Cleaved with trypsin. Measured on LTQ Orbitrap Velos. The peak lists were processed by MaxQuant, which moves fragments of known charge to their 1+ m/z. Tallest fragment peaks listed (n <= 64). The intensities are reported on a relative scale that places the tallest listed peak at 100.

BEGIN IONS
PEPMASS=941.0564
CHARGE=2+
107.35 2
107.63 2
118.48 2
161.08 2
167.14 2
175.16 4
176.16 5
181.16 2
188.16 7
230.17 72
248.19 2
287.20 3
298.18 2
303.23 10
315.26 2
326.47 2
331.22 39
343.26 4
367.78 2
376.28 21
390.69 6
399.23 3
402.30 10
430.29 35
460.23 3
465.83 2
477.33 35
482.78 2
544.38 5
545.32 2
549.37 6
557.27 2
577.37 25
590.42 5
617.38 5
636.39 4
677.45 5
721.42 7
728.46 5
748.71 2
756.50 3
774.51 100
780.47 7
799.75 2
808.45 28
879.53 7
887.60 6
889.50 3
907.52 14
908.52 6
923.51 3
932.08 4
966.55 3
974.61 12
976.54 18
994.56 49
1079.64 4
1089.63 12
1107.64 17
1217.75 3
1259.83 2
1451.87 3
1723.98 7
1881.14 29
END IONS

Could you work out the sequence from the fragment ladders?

A precursor at m/z 941.0564 with charge 2+ means a neutral mass of 1880.098 Da.

y series | from C-terminus | start H2O + H+ (19.018):
y1 376.28: +357.26 = K(+229.16)
y2 477.33: +101.05 = T
y3 590.42: +113.09 = L/I
y4 677.45: +87.03 = S
y5 774.51: +97.06 = P
y6 887.60: +113.09 = L/I
y7 974.61: +87.01 = S
y ion 1217.75: +243.14 = maybe R + S; order not shown
Interval from the last y ion to the full peptide (MH+): 663.36 = a gap of unknown composition

Series: b; read from: N-terminus; start: a proton (1.007):
b1 331.22: +330.21 = T with the terminal +229.16
b2 430.29: +99.07 = V
b3 577.37: +147.08 = F
b5 721.42: +144.05 = maybe G + S; order not shown
b6 808.45: +87.03 = S
b7 907.52: +99.07 = V
b8 994.56: +87.04 = S
b9 1107.64: +113.08 = L/I

Across the two ladders, b 577.37 to the complement of y 1217.75: 86.99 = S
Across the two ladders, b 721.42 to the complement of y 1217.75: 57.06 = G

Result: (+229.16)-TVFSGSVSIPSITK(+229.16), 1880.102 Da (calculated). The ladders do not distinguish L from I.

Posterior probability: 0.99
What each peak is:
230.17: intact tag
298.18: internal SIP
303.23: a1
331.22: b1
376.28: y1
399.23: internal PSIT
402.30: a2
430.29: b2
477.33: y2
549.37: a3
577.37: b3
590.42: y3
677.45: y4
721.42: b5
756.50: y5-H2O
774.51: y5
808.45: b6
879.53: a7
887.60: y6
907.52: b7
974.61: y7
976.54: b8-H2O
994.56: b8
1079.64: a9
1089.63: b9-H2O
1107.64: b9
1217.75: y10
1881.14: prec